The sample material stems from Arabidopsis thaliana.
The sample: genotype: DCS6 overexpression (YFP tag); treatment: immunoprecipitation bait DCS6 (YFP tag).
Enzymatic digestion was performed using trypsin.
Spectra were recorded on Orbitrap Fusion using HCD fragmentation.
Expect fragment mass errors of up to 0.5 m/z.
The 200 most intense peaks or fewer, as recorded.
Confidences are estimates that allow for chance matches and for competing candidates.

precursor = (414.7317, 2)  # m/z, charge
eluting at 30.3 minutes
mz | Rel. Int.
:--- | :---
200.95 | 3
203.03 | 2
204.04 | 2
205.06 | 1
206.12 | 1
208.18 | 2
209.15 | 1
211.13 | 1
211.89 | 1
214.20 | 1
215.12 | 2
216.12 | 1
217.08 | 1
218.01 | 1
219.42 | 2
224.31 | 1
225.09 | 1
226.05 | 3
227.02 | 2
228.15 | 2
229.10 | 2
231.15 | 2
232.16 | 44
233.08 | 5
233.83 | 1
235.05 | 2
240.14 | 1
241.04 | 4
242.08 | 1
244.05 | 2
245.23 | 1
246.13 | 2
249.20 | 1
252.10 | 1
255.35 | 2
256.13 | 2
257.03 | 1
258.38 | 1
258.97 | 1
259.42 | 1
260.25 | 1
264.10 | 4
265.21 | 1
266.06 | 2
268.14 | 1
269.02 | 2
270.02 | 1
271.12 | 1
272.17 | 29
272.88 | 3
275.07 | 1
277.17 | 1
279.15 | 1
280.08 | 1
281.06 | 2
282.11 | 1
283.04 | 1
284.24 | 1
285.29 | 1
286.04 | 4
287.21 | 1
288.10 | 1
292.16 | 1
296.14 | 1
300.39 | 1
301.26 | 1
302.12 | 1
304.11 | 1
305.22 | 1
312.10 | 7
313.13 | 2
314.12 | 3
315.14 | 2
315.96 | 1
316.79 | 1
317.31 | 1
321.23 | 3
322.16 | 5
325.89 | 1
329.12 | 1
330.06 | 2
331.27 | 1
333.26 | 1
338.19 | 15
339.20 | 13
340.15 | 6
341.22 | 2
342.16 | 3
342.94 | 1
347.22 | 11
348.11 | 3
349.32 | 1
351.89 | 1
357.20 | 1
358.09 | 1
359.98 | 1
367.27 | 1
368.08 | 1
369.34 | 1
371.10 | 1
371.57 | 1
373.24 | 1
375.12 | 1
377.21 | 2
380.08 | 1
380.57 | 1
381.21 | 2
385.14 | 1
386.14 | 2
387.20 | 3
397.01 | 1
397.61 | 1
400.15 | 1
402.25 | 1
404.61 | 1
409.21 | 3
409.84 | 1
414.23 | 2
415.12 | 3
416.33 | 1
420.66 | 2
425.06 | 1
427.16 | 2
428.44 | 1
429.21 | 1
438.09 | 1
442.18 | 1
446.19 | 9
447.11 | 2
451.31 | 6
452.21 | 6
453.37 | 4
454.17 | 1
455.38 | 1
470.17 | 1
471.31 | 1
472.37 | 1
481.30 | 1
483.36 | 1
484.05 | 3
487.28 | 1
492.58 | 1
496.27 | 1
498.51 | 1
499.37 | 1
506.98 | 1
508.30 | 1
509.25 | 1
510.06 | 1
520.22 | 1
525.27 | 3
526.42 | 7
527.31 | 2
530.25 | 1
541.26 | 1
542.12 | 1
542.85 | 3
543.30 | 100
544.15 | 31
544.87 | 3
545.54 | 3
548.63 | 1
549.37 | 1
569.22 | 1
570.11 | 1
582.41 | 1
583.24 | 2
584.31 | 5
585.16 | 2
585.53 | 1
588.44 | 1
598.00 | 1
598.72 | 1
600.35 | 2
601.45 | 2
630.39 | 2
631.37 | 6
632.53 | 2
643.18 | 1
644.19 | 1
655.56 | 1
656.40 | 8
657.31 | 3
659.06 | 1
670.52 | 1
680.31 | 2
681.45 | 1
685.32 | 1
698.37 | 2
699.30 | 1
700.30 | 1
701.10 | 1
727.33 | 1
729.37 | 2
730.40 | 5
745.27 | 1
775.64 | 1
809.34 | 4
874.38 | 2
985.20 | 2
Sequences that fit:
- TAIPVDGR [99%]
Modifications: none
Elemental formula: C35H61N11O12
Bonds covered: 5 of 7
Observed mass: 827.449 Da
Fragment ions: 232.16 (y2); 272.17 (y5^2); 347.22 (y3); 446.19 (y4); 447.11 (y4+i); 525.27 (y5-H2O); 543.30 (y5); 544.15 (y5+i); 656.40 (y6); 657.31 (y6+i)